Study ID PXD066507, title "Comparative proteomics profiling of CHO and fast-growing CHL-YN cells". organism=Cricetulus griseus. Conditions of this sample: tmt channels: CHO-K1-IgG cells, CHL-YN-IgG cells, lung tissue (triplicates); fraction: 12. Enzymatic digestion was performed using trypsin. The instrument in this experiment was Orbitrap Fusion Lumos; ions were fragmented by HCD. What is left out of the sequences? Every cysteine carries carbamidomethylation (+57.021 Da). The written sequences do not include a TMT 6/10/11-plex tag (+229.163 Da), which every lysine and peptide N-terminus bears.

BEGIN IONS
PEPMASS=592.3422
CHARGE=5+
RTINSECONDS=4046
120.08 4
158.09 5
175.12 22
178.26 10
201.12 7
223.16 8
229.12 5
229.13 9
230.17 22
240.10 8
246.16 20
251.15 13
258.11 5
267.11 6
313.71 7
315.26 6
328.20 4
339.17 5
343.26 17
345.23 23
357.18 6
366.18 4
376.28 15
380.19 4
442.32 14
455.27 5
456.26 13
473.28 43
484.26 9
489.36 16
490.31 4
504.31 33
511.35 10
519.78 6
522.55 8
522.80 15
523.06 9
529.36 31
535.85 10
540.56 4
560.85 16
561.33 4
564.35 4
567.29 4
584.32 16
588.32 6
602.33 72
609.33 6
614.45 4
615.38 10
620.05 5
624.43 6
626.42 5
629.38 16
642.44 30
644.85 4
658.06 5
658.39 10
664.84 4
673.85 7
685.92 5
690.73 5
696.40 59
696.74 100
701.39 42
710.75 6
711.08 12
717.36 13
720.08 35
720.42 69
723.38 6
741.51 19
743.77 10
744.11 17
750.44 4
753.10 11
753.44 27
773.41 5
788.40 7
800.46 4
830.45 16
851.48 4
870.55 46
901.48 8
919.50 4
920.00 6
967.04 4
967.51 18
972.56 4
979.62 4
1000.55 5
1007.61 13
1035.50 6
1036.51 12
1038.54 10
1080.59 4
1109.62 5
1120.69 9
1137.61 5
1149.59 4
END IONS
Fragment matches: b14³⁺ iso1 = 696.74; y5 = 602.33; b15³⁺ iso1 = 720.42; b14³⁺ = 696.40; b6 = 870.55; y4 = 473.28; y6 = 701.39; b15³⁺ = 720.08; b7²⁺ = 504.31; b3 = 529.36; b4 = 642.44; b16³⁺ iso1 = 753.44; y3 = 345.23; whole tag = 230.17; y1 = 175.12; y2 = 246.16; b5 = 741.51; b1 = 343.26; b8²⁺ = 560.85; y5-H2O = 584.32; b9²⁺ = 629.38; b2 = 442.32; y4-NH3 = 456.26; internal EKDD = 717.36; internal HL = 251.15; b7 = 1007.61; b16³⁺ = 753.10; b13³⁺ iso1 = 658.39; b3-H2O = 511.35; b8 = 1120.69; y2-NH3 = 229.13; internal HL-CO = 223.16; internal EQ-H2O = 240.10; internal SL = 201.12; internal KDD = 588.32; internal EH = 267.11; internal VEQ = 357.18; b4-H2O = 624.43; y14²⁺ iso1 = 920.00; a1 = 315.26; b10²⁺ = 685.92; internal VE = 229.12; internal EQ = 258.11; y1-NH3 = 158.09; y4-H2O = 455.27; internal VEQ-H2O = 339.17; b13³⁺ = 658.06; internal EHL = 380.19; a4 = 614.45; y3-NH3 = 328.20; b11²⁺ = 750.44; y14²⁺ = 919.50; a7 = 979.62; y7 = 800.46; internal VEH = 366.18; y15-H2O²⁺ = 967.04
Call: LVSLVEHLHLEKDDAVVEQVAR (almost certain)
Elemental formula: C126[13C]8H223N33[15N]2O39 | Matched intensity: 75% | Backbone bonds with an ion: 20 of 21 | Precursor neutral mass: 2956.675 Da | Residues whose order the peaks leave open: K12-D13
Further peaks fit a co-eluting peptide: ISMPDFDLHLK, charge 3, m/z 592.00; its peaks: y1 = 376.28; y2 = 489.36; b3 = 561.33; y3 = 626.42; b5 = 773.41; b7 = 1035.50